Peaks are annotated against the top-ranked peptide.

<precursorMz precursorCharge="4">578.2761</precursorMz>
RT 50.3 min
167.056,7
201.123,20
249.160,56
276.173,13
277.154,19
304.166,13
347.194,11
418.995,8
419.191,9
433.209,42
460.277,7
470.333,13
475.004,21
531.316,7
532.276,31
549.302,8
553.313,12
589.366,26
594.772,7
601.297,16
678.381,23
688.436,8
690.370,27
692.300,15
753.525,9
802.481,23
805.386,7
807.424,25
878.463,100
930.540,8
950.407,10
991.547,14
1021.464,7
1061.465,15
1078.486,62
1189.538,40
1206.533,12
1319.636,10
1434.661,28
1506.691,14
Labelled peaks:
a(2): 276.173
y(4)^2: 277.154
b(2): 304.166
b(3): 433.209
b(4): 532.276
y(4): 553.313
y(10)-H2O^2: 594.772
y(5): 690.370
b(5): 692.300
b(6): 805.386
y(8): 1021.464
y(9)-NH3: 1061.465
y(9): 1078.486
y(10)-NH3: 1189.538
y(10): 1206.533
y(11): 1319.636
y(12): 1434.661
Possible sequences:
- (+57.02)-VFEVC(+57.02)LADLQGSEDHSYRK (confidence 75%)
- none of these (confidence 25%)
Observed mass: 2309.075 Da

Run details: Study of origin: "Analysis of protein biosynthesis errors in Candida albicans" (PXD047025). The sample was sourced from Candida albicans. Recorded for this sample: strain: T0; genotype: wild type; material: cells; medium: YPD; time: exponential phase (OD 1.0-1.5). The proteins had been digested by trypsin. Mass spectrometer used: Q Exactive.